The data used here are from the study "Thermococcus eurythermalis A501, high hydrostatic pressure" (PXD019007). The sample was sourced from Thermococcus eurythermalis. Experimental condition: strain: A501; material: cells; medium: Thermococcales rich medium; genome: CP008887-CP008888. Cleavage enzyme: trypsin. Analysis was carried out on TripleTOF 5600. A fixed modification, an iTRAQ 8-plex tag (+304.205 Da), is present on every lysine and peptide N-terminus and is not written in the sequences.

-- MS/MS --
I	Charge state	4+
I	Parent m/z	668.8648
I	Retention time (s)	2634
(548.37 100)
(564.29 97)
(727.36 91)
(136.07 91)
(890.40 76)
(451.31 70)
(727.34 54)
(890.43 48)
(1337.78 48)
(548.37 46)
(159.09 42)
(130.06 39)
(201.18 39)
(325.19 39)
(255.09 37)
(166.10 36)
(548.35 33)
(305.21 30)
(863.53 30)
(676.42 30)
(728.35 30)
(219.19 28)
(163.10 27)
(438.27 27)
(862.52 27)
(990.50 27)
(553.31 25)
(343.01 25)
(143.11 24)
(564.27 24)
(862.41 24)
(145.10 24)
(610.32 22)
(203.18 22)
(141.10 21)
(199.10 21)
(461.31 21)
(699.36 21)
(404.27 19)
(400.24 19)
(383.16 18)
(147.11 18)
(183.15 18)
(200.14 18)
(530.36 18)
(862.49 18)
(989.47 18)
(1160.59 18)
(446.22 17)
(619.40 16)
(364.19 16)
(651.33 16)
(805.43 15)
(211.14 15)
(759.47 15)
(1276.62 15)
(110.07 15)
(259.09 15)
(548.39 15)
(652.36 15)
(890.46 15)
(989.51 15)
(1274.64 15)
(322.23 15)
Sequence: SGDYYVAVDPINLVWGAPK (confidence 0.99)
Chemical formula: C111[13C]14H190N28[15N]2O34
Theoretical neutral mass: 2671.4471 Da
Bonds covered: 10 of 18
Organism: Thermococcus eurythermalis
Annotated peaks:
564.29,b3
727.36,b4
136.07,immonium Y
451.31,y1
890.43,b5
548.37,y2
325.19,int PIN
305.21,cleaved tag
676.42,y4
438.27,int PINL
699.36,a4
530.36,y2-H2O
862.49,y5
989.47,b6
619.40,y3
1274.64,b9